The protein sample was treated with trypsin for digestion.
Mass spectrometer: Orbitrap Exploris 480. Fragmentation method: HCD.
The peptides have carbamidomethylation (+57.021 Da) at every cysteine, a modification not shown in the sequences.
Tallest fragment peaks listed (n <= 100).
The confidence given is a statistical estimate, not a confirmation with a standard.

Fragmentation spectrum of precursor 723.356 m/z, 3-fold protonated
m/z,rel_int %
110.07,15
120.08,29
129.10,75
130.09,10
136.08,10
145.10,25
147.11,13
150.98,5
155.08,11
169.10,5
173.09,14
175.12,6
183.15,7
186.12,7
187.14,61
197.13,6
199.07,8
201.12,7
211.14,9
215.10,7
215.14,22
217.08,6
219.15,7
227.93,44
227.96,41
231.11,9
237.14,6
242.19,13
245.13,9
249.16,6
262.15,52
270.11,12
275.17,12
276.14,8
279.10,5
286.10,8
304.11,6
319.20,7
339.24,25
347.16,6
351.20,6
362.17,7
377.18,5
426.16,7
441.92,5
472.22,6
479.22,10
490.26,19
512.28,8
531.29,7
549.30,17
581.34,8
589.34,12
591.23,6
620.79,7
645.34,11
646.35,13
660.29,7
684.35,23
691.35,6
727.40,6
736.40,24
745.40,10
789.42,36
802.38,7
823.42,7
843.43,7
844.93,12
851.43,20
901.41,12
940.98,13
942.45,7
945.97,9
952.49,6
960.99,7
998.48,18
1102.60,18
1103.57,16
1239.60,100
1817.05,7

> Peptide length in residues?
Residues: 19.

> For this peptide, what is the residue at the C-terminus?
R = arginine.

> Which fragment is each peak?
m/z 175.12: y1
m/z 262.15: y2
m/z 377.18: y3
m/z 490.26: y4
m/z 589.34: y5
m/z 736.40: y6
m/z 851.43: y7
m/z 1239.60: y10
m/z 684.35: y11++
m/z 789.42: y13++
m/z 940.98: y16++
m/z 998.48: y17++
m/z 173.09: b2
m/z 591.23: b6
m/z 155.08: b2-H2O
m/z 270.11: b3-H2O
m/z 145.10: a2
m/z 286.10: int(TDS-H2O)
m/z 304.11: int(TDS)
m/z 339.24: int(PLK)
m/z 362.17: int(DFV)
m/z 120.08: imm(F)
m/z 136.08: imm(Y)

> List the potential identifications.
ATDSSEPLKPYQDFVIDSR (99%)

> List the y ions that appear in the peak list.
y1, y2, y3, y4, y5, y6, y7, y10, y11, y13, y16 and y17.

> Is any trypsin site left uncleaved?
Zero missed sites.